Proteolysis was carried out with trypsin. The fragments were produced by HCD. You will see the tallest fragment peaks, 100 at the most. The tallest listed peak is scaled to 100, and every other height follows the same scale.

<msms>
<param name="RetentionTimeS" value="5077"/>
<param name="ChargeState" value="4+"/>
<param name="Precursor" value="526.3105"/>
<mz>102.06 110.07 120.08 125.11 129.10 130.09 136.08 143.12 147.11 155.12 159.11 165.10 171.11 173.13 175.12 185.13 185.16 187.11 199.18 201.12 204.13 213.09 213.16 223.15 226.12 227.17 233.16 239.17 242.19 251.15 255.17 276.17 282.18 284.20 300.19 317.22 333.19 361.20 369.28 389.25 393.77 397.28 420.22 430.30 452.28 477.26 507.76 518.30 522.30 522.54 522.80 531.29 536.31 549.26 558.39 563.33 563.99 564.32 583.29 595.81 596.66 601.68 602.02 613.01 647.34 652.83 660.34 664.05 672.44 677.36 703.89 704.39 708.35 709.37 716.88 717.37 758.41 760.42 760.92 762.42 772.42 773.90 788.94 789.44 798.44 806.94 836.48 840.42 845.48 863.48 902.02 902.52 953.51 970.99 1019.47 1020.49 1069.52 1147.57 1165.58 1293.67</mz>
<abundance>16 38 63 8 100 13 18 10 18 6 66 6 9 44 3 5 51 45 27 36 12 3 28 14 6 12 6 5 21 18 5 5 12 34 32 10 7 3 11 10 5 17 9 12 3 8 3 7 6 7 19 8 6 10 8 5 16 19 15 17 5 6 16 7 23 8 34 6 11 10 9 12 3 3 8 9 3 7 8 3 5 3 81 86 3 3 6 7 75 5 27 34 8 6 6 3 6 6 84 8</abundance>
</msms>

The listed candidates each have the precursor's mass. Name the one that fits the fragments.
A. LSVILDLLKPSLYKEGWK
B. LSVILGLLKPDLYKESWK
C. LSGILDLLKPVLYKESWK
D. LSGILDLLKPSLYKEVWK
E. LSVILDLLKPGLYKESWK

B, which is LSVILGLLKPDLYKESWK. Matched b and y fragment ions: 10 for A, 21 for B, 9 for C, 3 for D and 15 for E.

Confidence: 0.99
Peak identities: imm E (102.06), y1-H2O (129.10), y1-NH3 (130.09), imm Y (136.08), y1 (147.11), a2 (173.13), b2 (201.12), b3-H2O (282.18), internal ILG (284.20), b3 (300.19), y2 (333.19), internal ILGL (397.28), y3 (420.22), y7^2+ (477.26), y4 (549.26), y14^3+ (563.99), y14^3+ isotope (564.32), y9^2+ (583.29), y15^3+ (601.68), y10^2+ (647.34), y5-NH3 (660.34), y5 (677.36), y11^2+ (703.89), y11^2+ isotope (704.39), y12^2+ (760.42), y12^2+ isotope (760.92), y13^2+ (788.94), y13^2+ isotope (789.44), y14-H2O^2+ (836.48), y6 (840.42), y14^2+ (845.48), y15^2+ (902.02), y15^2+ isotope (902.52), y7 (953.51), y9-H2O (1147.57), y9 (1165.58), y10 (1293.67)